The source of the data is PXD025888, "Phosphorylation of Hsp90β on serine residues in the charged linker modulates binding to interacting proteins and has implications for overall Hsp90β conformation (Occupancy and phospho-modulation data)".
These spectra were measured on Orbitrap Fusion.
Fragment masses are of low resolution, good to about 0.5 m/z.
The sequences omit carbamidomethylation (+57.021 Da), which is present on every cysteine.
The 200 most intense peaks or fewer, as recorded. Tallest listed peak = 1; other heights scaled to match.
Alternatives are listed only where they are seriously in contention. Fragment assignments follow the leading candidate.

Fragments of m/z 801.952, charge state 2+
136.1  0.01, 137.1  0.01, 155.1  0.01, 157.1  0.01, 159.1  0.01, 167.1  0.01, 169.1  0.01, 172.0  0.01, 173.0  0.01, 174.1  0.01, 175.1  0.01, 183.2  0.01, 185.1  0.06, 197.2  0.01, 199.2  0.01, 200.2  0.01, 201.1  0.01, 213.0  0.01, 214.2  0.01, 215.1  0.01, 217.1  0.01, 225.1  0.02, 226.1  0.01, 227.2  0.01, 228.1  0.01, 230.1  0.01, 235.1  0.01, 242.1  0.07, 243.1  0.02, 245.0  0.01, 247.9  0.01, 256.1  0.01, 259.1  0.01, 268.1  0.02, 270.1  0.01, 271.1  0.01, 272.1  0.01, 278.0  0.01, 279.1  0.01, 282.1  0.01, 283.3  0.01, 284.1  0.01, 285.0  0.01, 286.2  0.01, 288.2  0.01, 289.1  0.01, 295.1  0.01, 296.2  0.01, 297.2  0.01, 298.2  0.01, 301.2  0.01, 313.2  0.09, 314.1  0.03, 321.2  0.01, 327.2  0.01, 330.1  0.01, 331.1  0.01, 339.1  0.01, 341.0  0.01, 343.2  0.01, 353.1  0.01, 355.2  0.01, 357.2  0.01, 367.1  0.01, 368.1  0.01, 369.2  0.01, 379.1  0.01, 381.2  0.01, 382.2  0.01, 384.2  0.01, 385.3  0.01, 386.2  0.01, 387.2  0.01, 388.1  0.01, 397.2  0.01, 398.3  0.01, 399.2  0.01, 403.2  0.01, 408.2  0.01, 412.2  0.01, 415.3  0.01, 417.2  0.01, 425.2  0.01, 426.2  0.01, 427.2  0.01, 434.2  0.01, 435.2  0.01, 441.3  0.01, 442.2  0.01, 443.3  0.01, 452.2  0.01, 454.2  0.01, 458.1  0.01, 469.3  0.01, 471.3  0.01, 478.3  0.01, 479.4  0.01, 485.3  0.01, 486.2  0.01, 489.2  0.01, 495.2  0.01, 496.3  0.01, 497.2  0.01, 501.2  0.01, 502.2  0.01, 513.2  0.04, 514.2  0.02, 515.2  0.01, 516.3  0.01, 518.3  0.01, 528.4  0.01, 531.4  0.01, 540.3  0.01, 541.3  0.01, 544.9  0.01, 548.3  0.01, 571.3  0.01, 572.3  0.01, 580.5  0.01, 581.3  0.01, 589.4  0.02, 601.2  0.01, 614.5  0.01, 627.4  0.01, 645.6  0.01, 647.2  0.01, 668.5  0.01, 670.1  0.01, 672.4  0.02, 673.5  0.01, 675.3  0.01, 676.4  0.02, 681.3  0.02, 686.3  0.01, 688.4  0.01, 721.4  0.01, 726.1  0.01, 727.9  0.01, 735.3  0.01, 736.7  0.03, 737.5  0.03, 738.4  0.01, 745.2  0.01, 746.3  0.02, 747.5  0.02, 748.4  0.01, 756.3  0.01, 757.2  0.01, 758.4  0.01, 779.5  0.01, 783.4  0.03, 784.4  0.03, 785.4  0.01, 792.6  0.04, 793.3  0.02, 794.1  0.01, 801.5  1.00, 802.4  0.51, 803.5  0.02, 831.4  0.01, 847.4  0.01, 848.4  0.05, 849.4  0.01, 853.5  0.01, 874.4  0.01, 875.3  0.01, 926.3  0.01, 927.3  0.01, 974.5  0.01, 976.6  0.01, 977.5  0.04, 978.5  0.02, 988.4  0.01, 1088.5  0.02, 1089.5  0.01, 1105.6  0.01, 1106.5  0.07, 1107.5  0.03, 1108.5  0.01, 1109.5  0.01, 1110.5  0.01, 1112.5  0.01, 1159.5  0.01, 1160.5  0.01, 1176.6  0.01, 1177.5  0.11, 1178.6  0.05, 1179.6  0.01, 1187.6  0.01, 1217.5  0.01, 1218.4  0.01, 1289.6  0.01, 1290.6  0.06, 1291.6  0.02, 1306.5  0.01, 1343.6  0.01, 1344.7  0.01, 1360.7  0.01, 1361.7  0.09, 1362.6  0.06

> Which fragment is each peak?
y1 +R(+10.01) 185.1; y2 +K(+8.01) 321.2; y3 +L 434.2; y4 +N 548.3; y5 +Q 676.4; y7 +TA 848.4; y8 +E 977.5; y9 +E 1106.5; y10 +A 1177.5; y10^2+ 589.4; y11 +L 1290.6; y12 +A 1361.7; y12^2+ 681.3; b2 +IQ 242.1; b3 +A 313.2; b4 +L 426.2; b5 +A 497.2; y1-18 167.1; y3-17 417.2; y10-18 1159.5; y12-17 1344.7; b2-17 225.1; b3-18 295.1; b3-17 296.2; b4-18 408.2; a4 398.3; a5 469.3; prec-18^2+ 792.6; y7 13C 849.4; y8 13C 978.5; y9 13C 1107.5; y10 13C 1178.6; y11 13C 1291.6; y12 13C 1362.6

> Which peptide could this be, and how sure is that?
IQALAEETAQNLK(+8.01)R(+10.01), 0.99